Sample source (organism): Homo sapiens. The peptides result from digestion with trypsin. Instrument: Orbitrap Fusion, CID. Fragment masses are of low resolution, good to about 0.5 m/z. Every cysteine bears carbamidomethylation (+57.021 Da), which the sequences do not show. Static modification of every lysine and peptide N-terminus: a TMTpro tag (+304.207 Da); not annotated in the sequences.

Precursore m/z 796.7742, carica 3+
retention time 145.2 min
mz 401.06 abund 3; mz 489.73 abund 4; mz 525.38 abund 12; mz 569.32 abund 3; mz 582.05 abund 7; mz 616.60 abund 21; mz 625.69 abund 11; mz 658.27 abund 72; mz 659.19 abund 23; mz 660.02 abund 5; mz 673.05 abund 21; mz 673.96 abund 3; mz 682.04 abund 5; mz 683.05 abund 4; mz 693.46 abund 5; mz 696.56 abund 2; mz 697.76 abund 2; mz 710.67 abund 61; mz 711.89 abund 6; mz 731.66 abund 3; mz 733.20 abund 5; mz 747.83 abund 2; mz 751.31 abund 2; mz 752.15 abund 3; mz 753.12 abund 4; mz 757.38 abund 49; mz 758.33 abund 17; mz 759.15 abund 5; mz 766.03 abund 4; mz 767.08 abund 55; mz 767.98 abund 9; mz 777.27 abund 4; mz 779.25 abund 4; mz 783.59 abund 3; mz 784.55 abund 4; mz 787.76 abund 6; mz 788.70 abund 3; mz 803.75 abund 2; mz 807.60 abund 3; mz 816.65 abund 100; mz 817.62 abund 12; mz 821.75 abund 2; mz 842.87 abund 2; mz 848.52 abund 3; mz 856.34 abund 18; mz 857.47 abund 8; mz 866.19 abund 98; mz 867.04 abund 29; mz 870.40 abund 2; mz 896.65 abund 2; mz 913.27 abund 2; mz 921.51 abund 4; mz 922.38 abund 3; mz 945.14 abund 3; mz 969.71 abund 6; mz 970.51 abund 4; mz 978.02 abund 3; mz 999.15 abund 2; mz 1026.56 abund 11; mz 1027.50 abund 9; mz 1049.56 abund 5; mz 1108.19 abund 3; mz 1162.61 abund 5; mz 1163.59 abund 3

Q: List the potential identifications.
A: SSTLDIGALSLGLVVPCPER
Confidence: 0.99

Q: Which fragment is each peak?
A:
816.65: b14++
866.19: b15++
658.27: y5
710.67: b12++
767.08: b13++
757.38: y6
659.19: y5 isotope
616.60: b10-H2O++
673.05: b11-H2O++
856.34: y7
758.33: y6 isotope
525.38: b8++
1026.56: y9
625.69: b10++
1027.50: y9 isotope
857.47: y7 isotope
1049.56: b8
1162.61: b9
693.46: b4
921.51: b6
922.38: b6 isotope
1163.59: b9 isotope
848.52: y16++
999.15: y19++

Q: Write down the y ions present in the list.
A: y5, y6, y7, y9, y16 and y19.

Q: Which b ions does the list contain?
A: b4, b6, b8, b9, b10, b12, b13, b14 and b15.

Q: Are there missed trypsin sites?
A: None were missed.